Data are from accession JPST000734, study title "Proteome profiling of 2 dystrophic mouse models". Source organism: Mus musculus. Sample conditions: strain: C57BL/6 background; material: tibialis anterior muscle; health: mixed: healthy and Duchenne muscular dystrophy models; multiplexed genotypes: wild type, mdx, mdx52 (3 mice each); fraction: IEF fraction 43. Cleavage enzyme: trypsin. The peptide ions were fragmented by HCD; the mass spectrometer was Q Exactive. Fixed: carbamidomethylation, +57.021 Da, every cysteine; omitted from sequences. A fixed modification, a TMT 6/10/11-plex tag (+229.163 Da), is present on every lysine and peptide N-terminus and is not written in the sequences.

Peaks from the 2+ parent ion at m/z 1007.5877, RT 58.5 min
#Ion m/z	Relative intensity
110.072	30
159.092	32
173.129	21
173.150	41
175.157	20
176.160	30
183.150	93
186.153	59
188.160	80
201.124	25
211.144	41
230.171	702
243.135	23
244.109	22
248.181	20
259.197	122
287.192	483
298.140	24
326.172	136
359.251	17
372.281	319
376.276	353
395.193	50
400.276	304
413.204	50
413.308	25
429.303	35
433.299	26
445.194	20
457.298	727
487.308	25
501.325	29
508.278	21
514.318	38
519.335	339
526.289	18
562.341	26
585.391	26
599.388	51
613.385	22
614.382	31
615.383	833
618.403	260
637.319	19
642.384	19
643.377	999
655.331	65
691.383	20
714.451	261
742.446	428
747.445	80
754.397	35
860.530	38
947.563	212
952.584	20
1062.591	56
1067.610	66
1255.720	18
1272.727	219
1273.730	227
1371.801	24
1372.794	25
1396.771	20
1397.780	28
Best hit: GIGWVPIDSLEVE[+14.0157]K - high, 90%
PTMs: methylation on E13; Calculated mass: 2013.1552 Da; Mass error: +2.8 ppm; Matched intensity: 91%; Species: Mus musculus; Observed mass: 2013.161 Da; Stretches of unproven order: P6-I7
Assignments:
376.276: y1
519.335: y2
618.403: y3
747.445: y4
860.530: y5
947.563: y6
1062.591: y7
1272.727: y9
1371.801: y10
287.192: b1
400.276: b2
457.298: b3
643.377: b4
742.446: b5
952.584: b7
1067.610: b8
1396.771: b11
359.251: y1-NH3
501.325: y2-H2O
259.197: a1
372.281: a2
429.303: a3
615.383: a4
714.451: a5
173.129: internal SL-CO
183.150: internal PI-CO
201.124: internal SL
211.144: internal PI
243.135: internal LE
244.109: internal GW
326.172: internal PID
413.204: internal PIDS
445.194: internal DSLE
526.289: internal PIDSL
655.331: internal PIDSLE
159.092: imm. W
230.171: tag ion
1273.730: y9 isotope
1372.794: y10 isotope
1397.780: b11 isotope